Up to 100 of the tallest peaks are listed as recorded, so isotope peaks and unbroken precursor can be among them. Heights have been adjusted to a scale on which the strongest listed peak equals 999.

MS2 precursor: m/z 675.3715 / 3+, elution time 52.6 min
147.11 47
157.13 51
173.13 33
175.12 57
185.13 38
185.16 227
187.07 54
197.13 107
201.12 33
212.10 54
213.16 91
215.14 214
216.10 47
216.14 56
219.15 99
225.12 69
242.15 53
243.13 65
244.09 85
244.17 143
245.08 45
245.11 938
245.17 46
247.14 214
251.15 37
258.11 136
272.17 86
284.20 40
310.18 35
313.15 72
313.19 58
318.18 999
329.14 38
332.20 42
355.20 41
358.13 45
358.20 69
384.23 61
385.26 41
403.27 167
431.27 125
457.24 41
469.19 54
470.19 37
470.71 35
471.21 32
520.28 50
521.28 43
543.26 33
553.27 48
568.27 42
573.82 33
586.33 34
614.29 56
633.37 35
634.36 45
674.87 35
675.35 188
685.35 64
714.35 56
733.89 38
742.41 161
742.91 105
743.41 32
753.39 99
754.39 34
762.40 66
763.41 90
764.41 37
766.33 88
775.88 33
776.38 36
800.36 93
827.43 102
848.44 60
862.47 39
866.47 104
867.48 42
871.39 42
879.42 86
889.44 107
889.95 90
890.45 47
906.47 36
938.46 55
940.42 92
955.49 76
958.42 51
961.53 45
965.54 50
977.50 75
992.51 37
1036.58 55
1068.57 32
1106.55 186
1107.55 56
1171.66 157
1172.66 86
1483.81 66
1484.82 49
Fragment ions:
- y1 +R, 175.12
- y2 +P, 272.17
- y3 +I, 385.26
- y6 +YYH, 848.44
- y7 +L, 961.53
- y9 +PL, 1171.66
- y9++, 586.33
- y12 +PNT, 1483.81
- y12++, 742.41
- y16++, 906.47
- b2 +LV, 213.16
- y12-NH3++, 733.89
- a2, 185.16
- y12++ isotope, 742.91
- y12++ 2nd isotope, 743.41
- y9 isotope, 1172.66
- y12 isotope, 1484.82
Proposed peptides:
#1 LVGEAAPNTPLLYYHIPR (confidence 0.90)
Mods: none
Molecular formula: C95H146N24O25
Bond coverage: 8 of 17
Source protein: N-acetylneuraminate lyase (PSYICH_LOCUS182, A0A9P0CFJ9)
Position in protein: 127-144

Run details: Organism of origin: Psylliodes chrysocephalus. Digested with trypsin. The measurements used Q Exactive as the mass spectrometer and HCD for fragmentation.